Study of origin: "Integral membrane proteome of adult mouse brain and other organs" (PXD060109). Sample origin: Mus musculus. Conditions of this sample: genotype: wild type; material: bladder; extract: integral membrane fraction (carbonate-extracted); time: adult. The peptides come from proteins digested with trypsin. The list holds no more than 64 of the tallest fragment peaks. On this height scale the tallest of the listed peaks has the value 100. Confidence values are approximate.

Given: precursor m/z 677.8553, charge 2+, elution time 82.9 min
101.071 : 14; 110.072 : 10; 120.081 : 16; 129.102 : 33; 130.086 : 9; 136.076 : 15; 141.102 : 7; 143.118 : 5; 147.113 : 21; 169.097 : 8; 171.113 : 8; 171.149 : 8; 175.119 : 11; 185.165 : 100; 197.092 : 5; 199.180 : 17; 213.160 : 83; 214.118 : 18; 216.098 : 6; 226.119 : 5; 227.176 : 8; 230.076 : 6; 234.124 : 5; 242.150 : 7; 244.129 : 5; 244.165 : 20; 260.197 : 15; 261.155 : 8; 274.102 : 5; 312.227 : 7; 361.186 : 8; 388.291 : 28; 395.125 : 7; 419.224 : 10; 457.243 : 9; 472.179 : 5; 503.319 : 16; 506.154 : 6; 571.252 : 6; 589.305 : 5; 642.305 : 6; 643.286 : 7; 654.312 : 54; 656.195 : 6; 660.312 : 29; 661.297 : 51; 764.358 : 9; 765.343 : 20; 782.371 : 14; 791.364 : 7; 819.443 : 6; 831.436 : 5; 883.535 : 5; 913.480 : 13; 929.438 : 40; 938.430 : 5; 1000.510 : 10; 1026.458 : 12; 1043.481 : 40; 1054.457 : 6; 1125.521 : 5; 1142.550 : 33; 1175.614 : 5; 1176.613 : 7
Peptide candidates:
- LVVNFQC[+47.9847]DKLK - 90%
Theoretical neutral mass: 1353.6962 Da; Precursor error: -0.1 ppm; Matched intensity: 62%; Bond coverage: 9 of 10; Protein match: Protein-glutamine gamma-glutamyltransferase 2 (Tgm2, P21981); Species: Mus musculus; Neutral mass: 1353.696 Da; Order not fixed by the main ion series: L1-V2
Peak assignments:
imm(Q) 101.071
imm(F) 120.081
y1-H2O 129.102
y1-NH3 130.086
y1 147.113
a2 185.165
b2 213.160
internal VN 214.118
internal DK 244.129
y2 260.197
b3 312.227
internal VNF 361.186
y3 388.291
internal C[+47.9847]DK 395.125
y4 503.319
y5 654.312
y6-H2O 764.358
y6-NH3 765.343
y6 782.371
y7 929.438
y8-NH3 1026.458
y8 1043.481
y9-NH3 1125.521
y9 1142.550